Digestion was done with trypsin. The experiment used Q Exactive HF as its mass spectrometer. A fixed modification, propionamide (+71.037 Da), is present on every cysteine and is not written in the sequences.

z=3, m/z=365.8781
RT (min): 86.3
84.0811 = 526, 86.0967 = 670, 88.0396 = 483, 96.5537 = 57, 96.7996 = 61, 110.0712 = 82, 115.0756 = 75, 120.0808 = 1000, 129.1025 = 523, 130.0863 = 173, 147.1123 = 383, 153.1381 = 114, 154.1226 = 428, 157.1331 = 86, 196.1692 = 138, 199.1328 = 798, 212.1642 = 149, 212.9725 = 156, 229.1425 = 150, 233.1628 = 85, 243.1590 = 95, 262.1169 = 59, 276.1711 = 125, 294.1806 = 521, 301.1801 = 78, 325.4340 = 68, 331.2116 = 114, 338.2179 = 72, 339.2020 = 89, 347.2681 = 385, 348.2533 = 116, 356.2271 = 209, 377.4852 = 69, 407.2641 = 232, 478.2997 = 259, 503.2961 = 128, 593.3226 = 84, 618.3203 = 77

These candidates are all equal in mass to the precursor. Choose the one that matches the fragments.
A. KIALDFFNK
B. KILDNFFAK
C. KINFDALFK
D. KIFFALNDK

C fits best. b and y ions matched: 1 for A, 1 for B, 8 for C and 1 for D.

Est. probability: 0.99
Fragment assignments:
| m/z | ion |
|---|---|
| 120.0808 | immonium F |
| 86.0967 | immonium L/I |
| 84.0811 | immonium K-NH3 |
| 129.1025 | y1-H2O |
| 294.1806 | y2 |
| 88.0396 | immonium D |
| 147.1123 | y1 |
| 478.2997 | y4 |
| 407.2641 | y3 |
| 356.2271 | b3 |
| 130.0863 | y1-NH3 |
| 503.2961 | b4 |
| 276.1711 | y2-H2O |
| 339.2020 | b3-NH3 |
| 593.3226 | y5 |
| 618.3203 | b5 |
| 338.2179 | b3-H2O |
| 262.1169 | internal-NF |